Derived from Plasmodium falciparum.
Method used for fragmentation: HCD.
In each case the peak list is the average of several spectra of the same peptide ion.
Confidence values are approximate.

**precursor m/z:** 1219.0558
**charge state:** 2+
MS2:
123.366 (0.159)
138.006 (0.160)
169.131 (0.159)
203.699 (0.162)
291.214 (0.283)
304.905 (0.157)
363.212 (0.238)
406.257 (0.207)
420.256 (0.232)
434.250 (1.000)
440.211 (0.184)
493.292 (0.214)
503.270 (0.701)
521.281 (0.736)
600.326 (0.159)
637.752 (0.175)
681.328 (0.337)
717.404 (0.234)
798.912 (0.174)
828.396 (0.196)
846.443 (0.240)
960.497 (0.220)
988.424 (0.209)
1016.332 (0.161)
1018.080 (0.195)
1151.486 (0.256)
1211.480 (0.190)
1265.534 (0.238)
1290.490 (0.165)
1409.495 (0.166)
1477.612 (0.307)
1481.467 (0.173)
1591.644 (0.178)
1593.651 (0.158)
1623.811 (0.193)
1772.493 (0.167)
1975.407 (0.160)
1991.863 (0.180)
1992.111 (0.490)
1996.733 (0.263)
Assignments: [(291.214, "y1"), (420.256, "y2"), (681.328, "y4"), (828.396, "y5"), (988.424, "y6"), (1151.486, "y7"), (1265.534, "y8"), (1477.612, "y10"), (1591.644, "y11"), (363.212, "b2"), (434.250, "b3"), (521.281, "b4"), (717.404, "b6"), (846.443, "b7"), (960.497, "b8"), (503.270, "b4-H2O"), (600.326, "b5-H2O"), (406.257, "a3"), (493.292, "a4"), (440.211, "internal PVEN")]
Peptide: (itraq4)-AFASPVENPDNYC(cam)FC(cam)TEK(itraq4)
Confidence in the match: probable
Close rivals: none found
Chemical formula: C101[13C]6H157N25[15N]2O34S2 | Monoisotopic mass: 2436.0970 Da | Residues whose order the peaks leave open: A1-F2, P5-V6, P9-D10, C15-T16